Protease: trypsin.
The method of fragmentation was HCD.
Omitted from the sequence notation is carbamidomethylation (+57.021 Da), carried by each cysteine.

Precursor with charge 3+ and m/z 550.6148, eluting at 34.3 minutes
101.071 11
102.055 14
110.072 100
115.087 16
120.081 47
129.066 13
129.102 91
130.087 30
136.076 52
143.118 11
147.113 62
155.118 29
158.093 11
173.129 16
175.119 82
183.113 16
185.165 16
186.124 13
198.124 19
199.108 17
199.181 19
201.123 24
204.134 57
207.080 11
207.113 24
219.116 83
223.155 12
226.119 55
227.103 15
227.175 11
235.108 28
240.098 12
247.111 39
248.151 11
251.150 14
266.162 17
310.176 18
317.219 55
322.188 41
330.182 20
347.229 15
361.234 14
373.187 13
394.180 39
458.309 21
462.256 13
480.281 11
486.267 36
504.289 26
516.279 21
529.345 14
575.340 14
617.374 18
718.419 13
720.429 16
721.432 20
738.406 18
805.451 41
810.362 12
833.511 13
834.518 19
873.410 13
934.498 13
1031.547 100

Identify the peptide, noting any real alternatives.
M[+15.9949]VFPQPESTLSNKR
Reliability: almost certain

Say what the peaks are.
101.071 imm. Q, 102.055 imm. E, 120.081 imm. F, 158.093 y_1-NH3, 175.119 y_1, 183.113 b_2-CH4SO, 219.116 a_2, 247.111 b_2, 330.182 b_3-CH4SO, 373.187 int. FPQ, 394.180 b_3, 504.289 y_4, 516.279 y_9++, 617.374 y_5, 718.419 y_6, 805.451 y_7, 934.498 y_8, 1031.547 y_9